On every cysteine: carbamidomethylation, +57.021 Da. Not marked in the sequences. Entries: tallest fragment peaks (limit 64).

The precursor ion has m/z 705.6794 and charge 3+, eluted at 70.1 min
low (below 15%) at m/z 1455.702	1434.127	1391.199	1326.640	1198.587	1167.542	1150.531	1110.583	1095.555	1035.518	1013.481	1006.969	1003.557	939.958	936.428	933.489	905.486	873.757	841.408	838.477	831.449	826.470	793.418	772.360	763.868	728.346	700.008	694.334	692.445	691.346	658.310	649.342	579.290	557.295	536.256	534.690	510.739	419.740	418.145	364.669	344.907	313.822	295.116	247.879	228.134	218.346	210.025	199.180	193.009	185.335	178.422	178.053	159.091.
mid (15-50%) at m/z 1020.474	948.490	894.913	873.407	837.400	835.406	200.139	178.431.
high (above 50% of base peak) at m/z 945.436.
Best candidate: (carb)-NHLQLEGLFFTNGEHTSK
Chance of being right: 90%
Formula: C93H139N27O30
Calculated mass: 2114.0181 Da
Matched intensity: 30%
Bond coverage: 9 of 17
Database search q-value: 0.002
Protein: Apolipoprotein B-100 (APOB, P04114)
Position in protein: 3569-3586
Order not shown by the fragments: N1-H2, L3-Q4, E6-G7, G13-K18
Fragment matches:
mz,ion
658.31,y6
772.36,y7
873.41,y8
1020.47,y9
510.74,y9(2+)
1167.54,y10
295.12,b2
536.26,b4
649.34,b5
835.41,b7
948.49,b8
1095.56,b9
1326.64,b11-17
700.01,p-17(3+)

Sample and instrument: Species: Homo sapiens. The sample: material: synovial fluid, immunoprecipitated; clinical group: rheumatoid arthritis. Protease used: trypsin. Instrument used: Orbitrap Fusion Lumos. Fragmentation used: HCD.